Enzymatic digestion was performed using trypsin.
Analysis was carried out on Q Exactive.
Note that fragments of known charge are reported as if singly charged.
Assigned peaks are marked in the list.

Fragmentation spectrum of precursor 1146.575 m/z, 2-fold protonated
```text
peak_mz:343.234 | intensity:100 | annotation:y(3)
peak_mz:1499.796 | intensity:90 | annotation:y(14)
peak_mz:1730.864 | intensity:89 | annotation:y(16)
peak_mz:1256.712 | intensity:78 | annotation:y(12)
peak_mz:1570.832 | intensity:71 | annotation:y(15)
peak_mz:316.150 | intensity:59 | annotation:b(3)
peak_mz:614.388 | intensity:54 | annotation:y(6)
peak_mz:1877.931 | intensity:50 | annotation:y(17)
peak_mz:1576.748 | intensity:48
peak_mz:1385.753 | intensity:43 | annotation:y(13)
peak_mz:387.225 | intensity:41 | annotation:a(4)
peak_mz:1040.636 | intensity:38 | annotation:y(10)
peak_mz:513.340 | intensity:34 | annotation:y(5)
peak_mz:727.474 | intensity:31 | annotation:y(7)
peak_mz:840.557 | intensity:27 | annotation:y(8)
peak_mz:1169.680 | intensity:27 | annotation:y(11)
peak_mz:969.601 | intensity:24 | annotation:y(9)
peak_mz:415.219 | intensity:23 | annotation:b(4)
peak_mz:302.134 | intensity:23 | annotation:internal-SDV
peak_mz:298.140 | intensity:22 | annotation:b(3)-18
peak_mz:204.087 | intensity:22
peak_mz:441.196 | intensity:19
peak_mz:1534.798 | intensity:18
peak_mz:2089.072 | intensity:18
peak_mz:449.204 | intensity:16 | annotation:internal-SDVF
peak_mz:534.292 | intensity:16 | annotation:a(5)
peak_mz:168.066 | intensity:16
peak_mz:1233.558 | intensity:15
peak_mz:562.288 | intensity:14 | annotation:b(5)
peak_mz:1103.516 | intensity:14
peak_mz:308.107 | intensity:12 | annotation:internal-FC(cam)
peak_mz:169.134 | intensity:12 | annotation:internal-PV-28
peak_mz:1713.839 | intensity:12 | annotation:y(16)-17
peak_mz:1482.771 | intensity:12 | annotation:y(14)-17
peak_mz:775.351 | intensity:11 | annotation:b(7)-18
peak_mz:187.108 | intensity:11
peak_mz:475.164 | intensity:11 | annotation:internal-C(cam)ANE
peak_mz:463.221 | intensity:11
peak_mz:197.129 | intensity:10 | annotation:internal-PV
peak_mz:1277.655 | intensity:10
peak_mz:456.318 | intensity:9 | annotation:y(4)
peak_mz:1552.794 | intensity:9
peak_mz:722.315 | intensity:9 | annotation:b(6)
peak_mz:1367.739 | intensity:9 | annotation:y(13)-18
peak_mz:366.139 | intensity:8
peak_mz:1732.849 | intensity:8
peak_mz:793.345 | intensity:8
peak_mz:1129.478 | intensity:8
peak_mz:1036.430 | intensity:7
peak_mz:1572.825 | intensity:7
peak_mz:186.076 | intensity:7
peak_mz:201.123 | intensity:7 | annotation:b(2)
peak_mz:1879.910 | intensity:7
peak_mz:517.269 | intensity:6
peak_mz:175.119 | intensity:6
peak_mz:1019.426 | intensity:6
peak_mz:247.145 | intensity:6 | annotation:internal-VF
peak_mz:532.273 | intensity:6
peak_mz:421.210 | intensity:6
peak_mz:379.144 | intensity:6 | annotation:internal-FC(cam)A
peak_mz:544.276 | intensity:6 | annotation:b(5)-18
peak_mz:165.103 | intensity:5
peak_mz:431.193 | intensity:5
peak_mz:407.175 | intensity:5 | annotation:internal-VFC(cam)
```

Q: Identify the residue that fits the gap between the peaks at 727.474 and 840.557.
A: A gap of 113.083 fits leucine or isoleucine (L/I), residue mass 113.084.

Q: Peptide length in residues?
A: Number of residues: 21.

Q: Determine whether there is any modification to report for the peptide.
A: Yes, the following: carbamidomethylation on C6.

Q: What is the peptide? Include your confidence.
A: LSDVFC(cam)ANESEAELLTGLPVK - firm, 99%